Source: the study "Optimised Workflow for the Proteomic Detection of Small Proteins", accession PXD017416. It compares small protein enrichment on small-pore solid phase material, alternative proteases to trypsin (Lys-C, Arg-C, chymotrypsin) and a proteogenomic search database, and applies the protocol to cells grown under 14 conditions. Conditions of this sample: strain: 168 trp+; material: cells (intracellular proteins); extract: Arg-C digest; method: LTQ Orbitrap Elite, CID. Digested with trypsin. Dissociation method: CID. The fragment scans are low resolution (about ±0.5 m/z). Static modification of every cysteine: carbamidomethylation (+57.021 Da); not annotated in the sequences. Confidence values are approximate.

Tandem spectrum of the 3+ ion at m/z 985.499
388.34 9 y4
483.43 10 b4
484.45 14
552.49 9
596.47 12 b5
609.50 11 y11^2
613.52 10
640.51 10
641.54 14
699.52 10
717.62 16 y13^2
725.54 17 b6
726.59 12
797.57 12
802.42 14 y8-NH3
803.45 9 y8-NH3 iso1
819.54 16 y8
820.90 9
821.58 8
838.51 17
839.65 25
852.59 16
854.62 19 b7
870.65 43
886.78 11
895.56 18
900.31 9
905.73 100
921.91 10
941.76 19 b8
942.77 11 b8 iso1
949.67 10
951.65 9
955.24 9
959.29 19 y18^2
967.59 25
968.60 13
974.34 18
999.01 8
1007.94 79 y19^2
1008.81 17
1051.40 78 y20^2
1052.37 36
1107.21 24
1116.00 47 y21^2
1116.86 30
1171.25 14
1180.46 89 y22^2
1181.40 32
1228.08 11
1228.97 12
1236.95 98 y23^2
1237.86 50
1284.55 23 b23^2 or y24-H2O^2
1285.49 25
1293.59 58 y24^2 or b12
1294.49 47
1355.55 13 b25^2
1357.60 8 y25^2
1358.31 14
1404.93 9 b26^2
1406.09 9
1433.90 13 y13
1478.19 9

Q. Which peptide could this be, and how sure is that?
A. LQKLLEESPSPALDSEIREQMGDAAVK 99%